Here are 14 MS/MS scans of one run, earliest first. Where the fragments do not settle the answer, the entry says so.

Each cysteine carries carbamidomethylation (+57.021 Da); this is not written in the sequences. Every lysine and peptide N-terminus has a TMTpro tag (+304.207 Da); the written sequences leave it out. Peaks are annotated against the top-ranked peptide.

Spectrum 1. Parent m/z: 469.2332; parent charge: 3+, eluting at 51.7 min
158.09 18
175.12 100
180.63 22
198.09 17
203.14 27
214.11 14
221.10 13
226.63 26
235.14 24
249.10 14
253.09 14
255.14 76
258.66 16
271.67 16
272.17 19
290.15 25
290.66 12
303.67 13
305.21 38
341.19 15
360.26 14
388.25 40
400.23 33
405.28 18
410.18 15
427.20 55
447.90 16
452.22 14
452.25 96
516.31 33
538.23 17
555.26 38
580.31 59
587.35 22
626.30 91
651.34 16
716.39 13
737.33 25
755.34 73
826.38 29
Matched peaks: y1-NH3 (158.09); y1 (175.12); y3²⁺ (214.11); int HD (253.09); y2 (290.15); intact tag (305.21); y3-NH3 (410.18); y3 (427.20); prec-CH4SO³⁺ (447.90); b1 (452.25); b2-CH4SO (516.31); y4-NH3 (538.23); y4 (555.26); b2 (580.31); b3-CH4SO (587.35); y5 (626.30); b3 (651.34); b4-CH4SO (716.39); y6-H2O (737.33); y6 (755.34); y7 (826.38)
Proposed peptides:
1. M(ox)QAEAQHDR 0.99
Mass error: +2.6 ppm
Neutral mass: 1404.678 Da

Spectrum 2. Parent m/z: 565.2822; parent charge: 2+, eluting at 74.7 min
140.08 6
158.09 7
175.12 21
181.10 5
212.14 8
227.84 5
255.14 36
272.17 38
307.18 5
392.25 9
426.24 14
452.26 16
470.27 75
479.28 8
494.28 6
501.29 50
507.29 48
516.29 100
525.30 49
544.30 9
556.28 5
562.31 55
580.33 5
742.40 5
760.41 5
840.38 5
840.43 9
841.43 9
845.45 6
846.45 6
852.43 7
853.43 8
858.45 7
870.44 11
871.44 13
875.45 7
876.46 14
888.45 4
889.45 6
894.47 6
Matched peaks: y1-NH3 (158.09); y1 (175.12); y2-NH3 (255.14); y2 (272.17); b1 (392.25); y4-H2O (452.26); y4 (470.27); b2 (479.28); prec-H3PO4²⁺ (516.29); prec-H2O²⁺ (556.28); b3-H3PO4 (562.31); b5-H3PO4 (760.41); b5-H2O (840.38)
Proposed peptides:
1. SST(ph)PTPR 0.85
2. SSTPT(ph)PR 0.15
Mass error: -0.2 ppm
Neutral mass: 1128.550 Da

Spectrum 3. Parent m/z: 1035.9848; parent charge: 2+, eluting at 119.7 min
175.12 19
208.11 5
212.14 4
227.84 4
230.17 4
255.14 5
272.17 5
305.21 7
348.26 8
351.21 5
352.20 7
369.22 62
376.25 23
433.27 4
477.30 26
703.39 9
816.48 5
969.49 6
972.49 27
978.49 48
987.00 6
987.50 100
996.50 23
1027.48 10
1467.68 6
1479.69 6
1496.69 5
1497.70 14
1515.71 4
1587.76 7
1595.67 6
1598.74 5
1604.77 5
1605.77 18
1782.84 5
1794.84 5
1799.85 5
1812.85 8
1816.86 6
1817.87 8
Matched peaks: y1 (175.12); y2-NH3 (255.14); y2 (272.17); intact tag (305.21); a1 (348.26); y3-H2O (351.21); y3-NH3 (352.20); y3 (369.22); b1 (376.25); b2 (477.30); b4 (703.39); b5 (816.48); prec-H3PO4²⁺ (987.00); prec-NH3²⁺ (1027.48); y15-H3PO4 (1496.69); b14-H3PO4 (1604.77)
Proposed peptides:
1. ATPELGSSENSASS(ph)PPR 0.70
2. ATPELGS(ph)SENSASSPPR 0.05
3. ATPELGSS(ph)ENSASSPPR 0.05
4. none of these 0.20
Neutral mass: 2069.955 Da

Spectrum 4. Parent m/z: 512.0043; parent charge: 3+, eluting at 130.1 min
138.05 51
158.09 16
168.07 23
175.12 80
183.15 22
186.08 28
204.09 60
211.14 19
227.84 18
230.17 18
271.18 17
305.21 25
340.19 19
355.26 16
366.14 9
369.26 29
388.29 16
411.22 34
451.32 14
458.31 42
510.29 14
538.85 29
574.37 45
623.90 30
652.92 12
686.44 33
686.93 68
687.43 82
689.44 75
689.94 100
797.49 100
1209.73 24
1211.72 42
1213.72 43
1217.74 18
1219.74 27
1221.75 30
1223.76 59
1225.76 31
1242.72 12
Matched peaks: y1-NH3 (158.09); y1 (175.12); y2-NH3 (271.18); intact tag (305.21); int PLE (340.19); b1²⁺ (369.26); int PLEA (411.22); y4 (458.31); int PLEAV (510.29); b4²⁺ (538.85); b5²⁺ (574.37); b6²⁺ (623.90); y7 (797.49)
Proposed peptides:
1. KPLEAVLR 0.99
Mass error: +0.7 ppm
Neutral mass: 1532.991 Da

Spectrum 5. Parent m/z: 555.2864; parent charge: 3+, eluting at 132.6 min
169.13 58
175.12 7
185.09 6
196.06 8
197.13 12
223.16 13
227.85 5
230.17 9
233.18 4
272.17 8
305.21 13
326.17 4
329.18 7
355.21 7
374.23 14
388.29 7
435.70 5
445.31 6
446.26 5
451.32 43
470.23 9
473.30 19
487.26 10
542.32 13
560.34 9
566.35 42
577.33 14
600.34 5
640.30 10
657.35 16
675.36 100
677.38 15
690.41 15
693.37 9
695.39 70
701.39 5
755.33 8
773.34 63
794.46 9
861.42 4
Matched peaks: int PV-CO (169.13); int PV (197.13); intact tag (305.21); int PVE (326.17); y5²⁺ (446.26); y1 (451.32); b2-H3PO4 (473.30); b3-H3PO4 (560.34); y2 (566.35); b3-H2O (640.30); b4-H3PO4 (675.36); y3-H2O (677.38); y3 (695.39); b4-H2O (755.33); b4 (773.34); y4 (794.46)
Proposed peptides:
1. S(ph)VSDPVEDK 0.98
Mass error: +0.7 ppm
Neutral mass: 1662.837 Da
Apparently also in the isolation window: NTGIICTIGPASR, charge 3, m/z 555.31; its peaks: y1 (175.12); y5 (487.26); b3 (577.33); y6 (600.34); b4 (690.41); y7 (701.39); y8 (861.42)

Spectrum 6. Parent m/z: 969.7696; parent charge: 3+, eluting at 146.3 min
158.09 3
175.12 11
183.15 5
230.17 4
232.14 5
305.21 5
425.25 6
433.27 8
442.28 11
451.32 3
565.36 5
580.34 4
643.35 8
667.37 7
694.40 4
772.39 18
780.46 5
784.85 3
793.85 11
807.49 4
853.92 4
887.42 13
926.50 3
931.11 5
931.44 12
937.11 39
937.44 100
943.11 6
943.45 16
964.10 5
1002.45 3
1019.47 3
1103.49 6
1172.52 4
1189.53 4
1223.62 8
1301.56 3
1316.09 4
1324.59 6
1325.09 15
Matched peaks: y1-NH3 (158.09); y1 (175.12); y2 (232.14); intact tag (305.21); y4-NH3 (425.25); b1 (433.27); y4 (442.28); b2 (580.34); y6 (643.35); b3 (667.37); y7 (772.39); b4 (780.46); y14-H3PO4²⁺ (793.85); b12-H3PO4²⁺ (853.92); y8 (887.42); prec-H3PO4³⁺ (937.11); prec-H3PO4³⁺ isotope (937.44); prec-NH3³⁺ (964.10); y9 (1002.45); b15-H3PO4²⁺ (1019.47); y10 (1103.49); y11-H3PO4 (1172.52); b8 (1223.62); y12-H3PO4 (1301.56)
Proposed peptides:
1. QFSIQAEDERES(ph)TDDESNPLGR 0.98
Mass error: -0.8 ppm
Neutral mass: 2906.287 Da

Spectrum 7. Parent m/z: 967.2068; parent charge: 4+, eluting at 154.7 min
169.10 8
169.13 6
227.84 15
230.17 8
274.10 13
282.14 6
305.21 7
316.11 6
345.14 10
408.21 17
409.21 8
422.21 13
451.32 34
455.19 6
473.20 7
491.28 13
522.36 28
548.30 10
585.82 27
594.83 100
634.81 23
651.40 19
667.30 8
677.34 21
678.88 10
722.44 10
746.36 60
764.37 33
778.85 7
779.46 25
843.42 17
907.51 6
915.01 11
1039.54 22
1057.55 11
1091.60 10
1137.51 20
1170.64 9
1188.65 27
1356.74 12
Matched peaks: int PA (169.10); int GTD (274.10); int PPS (282.14); intact tag (305.21); int EGE (316.11); int ATGD (345.14); y1 (451.32); b2 (491.28); y2 (522.36); b3 (548.30); y9-H2O²⁺ (585.82); y9²⁺ (594.83); y3 (651.40); b4 (677.34); y11²⁺ (678.88); y4 (722.44); b5-H3PO4 (746.36); y5 (779.46); b6-H3PO4 (843.42); y6 (907.51); b8-H3PO4 (1039.54); y8 (1091.60); b8 (1137.51); y9-H2O (1170.64); y9 (1188.65); y11 (1356.74)
Proposed peptides:
1. GEGES(ph)PPVNGTDEAAGATGDAIEPAPPSQGAEAK 0.80
2. GEGESPPVNGT(ph)DEAAGATGDAIEPAPPSQGAEAK 0.05
3. none of these 0.15
Neutral mass: 3864.798 Da

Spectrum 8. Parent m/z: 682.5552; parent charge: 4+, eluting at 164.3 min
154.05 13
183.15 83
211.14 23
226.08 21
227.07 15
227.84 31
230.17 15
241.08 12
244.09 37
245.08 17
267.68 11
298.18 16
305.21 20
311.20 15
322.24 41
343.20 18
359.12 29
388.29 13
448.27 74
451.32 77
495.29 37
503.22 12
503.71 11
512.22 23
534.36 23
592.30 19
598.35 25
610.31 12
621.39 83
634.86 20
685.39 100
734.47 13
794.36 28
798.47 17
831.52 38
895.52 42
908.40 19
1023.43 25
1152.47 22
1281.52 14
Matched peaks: int PIS (298.18); intact tag (305.21); y3-CH4SO²⁺ (311.20); y3²⁺ (343.20); int NDE (359.12); y5²⁺ (448.27); y1 (451.32); y2-CH4SO (534.36); y2 (598.35); y3-CH4SO (621.39); y3 (685.39); y4-CH4SO (734.47); y4 (798.47); y5-CH4SO (831.52); y5 (895.52)
Proposed peptides:
1. WDS(ph)DNDEENEDVPISM(ox)K 0.90
Mass error: +0.0 ppm
Neutral mass: 2726.192 Da

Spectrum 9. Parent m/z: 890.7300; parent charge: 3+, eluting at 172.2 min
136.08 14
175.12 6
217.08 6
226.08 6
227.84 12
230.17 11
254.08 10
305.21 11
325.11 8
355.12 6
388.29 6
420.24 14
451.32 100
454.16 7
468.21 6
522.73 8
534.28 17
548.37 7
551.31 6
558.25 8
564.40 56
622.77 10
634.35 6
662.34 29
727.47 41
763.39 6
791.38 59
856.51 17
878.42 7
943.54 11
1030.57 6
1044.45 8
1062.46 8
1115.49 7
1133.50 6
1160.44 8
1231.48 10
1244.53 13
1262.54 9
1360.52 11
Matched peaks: imm. Y (136.08); int ES (217.08); intact tag (305.21); b1 (420.24); y1 (451.32); b2 (534.28); y2 (564.40); a3 (634.35); b3 (662.34); y3 (727.47); a4 (763.39); b4 (791.38); y4 (856.51); b5 (878.42); y5 (943.54); y6 (1030.57); b7-H3PO4 (1062.46); b8-H3PO4 (1133.50); b7 (1160.44); b8 (1231.48); b9-H3PO4 (1262.54); b9 (1360.52)
Proposed peptides:
1. DNQESS(ph)DAELS(ph)SSEYIK 0.90
Mass error: +1.4 ppm
Neutral mass: 2669.168 Da

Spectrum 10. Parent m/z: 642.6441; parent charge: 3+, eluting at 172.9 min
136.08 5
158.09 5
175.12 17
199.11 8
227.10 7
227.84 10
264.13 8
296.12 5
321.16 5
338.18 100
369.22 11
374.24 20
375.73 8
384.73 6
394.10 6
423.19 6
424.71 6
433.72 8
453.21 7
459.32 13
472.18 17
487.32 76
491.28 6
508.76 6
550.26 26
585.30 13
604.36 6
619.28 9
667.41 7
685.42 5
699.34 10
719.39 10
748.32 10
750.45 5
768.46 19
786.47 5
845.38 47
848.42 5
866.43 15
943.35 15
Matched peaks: y1-NH3 (158.09); y1 (175.12); y3 (369.22); b2 (491.28); y5 (585.30); b3 (604.36); y6 (699.34); b4 (719.39)
Proposed peptides:
1. DALDLS(ph)DINSEPPR 0.90
Mass error: +0.0 ppm
Neutral mass: 1924.910 Da

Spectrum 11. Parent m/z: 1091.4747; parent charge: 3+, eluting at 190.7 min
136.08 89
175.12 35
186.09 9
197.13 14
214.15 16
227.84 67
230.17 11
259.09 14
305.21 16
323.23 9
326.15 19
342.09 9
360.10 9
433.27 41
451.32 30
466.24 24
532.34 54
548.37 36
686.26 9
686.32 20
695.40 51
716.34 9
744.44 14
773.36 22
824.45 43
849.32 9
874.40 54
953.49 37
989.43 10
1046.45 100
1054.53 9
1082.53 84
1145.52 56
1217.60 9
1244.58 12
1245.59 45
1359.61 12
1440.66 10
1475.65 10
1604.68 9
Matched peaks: imm. Y (136.08); y1 (175.12); int EE (259.09); intact tag (305.21); int EDD-H2O (342.09); int EDD (360.10); b1 (433.27); y3 (466.24); b2 (532.34); y5 (686.32); b3 (695.40); y6 (773.36); b4 (824.45); y7 (874.40); b5 (953.49); y8 (989.43); y9 (1046.45); a6 (1054.53); b6 (1082.53); y10 (1145.52); a7 (1217.60); y11 (1244.58); b7 (1245.59); y12 (1359.61)
Proposed peptides:
1. QVYEEEYGS(ph)SLEDDVVGDTSGYYQR 0.60
2. QVYEEEYGSS(ph)LEDDVVGDTSGYYQR 0.40
Neutral mass: 3271.402 Da

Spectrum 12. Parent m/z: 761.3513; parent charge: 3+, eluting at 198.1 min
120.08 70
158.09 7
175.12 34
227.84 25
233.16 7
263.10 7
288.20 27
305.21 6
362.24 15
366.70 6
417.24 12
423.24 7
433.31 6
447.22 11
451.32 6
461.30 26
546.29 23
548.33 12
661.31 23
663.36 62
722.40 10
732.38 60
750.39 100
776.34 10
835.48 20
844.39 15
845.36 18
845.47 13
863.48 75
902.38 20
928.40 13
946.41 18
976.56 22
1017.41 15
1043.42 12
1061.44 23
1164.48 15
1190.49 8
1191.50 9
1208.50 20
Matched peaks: imm. F (120.08); y1-NH3 (158.09); y1 (175.12); int FD (263.10); y2 (288.20); intact tag (305.21); b1 (362.24); y3 (417.24); a2 (433.31); b2 (461.30); y4 (546.29); b3 (548.33); y5 (661.31); b4 (663.36); a5 (722.40); b5-H2O (732.38); b5 (750.39); y6 (776.34); a6 (835.48); y7-H3PO4 (845.36); b6-H2O (845.47); b6 (863.48); y8-H3PO4 (946.41); b7 (976.56); y9-H3PO4 (1061.44); y10-H3PO4 (1208.50)
Proposed peptides:
1. GVSDSLLFDTS(ph)DDEELR 0.95
2. GVSDSLLFDT(ph)SDDEELR 0.05
Mass error: -0.1 ppm
Neutral mass: 2281.032 Da

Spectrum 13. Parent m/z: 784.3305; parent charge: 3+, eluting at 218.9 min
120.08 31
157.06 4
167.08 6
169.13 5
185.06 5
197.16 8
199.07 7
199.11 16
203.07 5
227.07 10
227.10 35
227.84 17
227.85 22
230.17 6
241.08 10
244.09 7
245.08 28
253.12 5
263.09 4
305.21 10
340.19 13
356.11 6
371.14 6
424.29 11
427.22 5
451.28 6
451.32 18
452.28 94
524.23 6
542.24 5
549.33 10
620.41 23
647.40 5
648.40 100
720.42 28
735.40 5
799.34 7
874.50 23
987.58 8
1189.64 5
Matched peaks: imm. F (120.08); int SD-H2O (185.06); int PE-CO (199.11); int SD (203.07); int PE (227.10); int DQ (244.09); y2-H2O (245.08); y2 (263.09); intact tag (305.21); int PEL (340.19); a1 (424.29); int PELS (427.22); b1 (452.28); int PELSD (542.24); b2 (549.33); a3 (620.41); b3 (648.40); b5 (874.50); b6 (987.58); b8 (1189.64)
Proposed peptides:
1. FPVPELSDQEGDS(ph)SSEED 0.30
2. FPVPELSDQEGDSS(ph)SEED 0.30
3. FPVPELSDQEGDSSS(ph)EED 0.25
Neutral mass: 2349.970 Da

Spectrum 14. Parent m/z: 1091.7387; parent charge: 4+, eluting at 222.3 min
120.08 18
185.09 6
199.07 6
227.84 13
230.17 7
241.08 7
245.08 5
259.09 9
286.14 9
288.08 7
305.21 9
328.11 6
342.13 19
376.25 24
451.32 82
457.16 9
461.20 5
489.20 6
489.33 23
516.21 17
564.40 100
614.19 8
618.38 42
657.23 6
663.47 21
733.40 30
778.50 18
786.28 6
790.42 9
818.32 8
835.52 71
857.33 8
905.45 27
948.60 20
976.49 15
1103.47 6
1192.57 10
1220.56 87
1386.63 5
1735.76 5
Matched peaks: imm. F (120.08); int PS (185.09); int EE-H2O (241.08); int DE (245.08); int EE (259.09); int LGD (286.14); intact tag (305.21); int DEP (342.13); b1 (376.25); y1 (451.32); int DPED (457.16); int EPSF (461.20); int PEDF (489.20); b2 (489.33); y2 (564.40); int PSFS(ph)D (614.19); b3 (618.38); y3 (663.47); y4 (778.50); y5 (835.52); y6 (948.60); b11-NH3 (1386.63)
Proposed peptides:
1. ALENGDADEPSFS(ph)DPEDFVDDVS(ph)EEELLGDVLK 0.30
2. ALENGDADEPS(ph)FS(ph)DPEDFVDDVSEEELLGDVLK 0.30
3. ALENGDADEPS(ph)FSDPEDFVDDVS(ph)EEELLGDVLK 0.25
Neutral mass: 4362.926 Da

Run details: Origin (species): Homo sapiens. Sample conditions: method: TMTpro 18-plex, Orbitrap HCD MS2. The protease used was trypsin. Fragmented by HCD.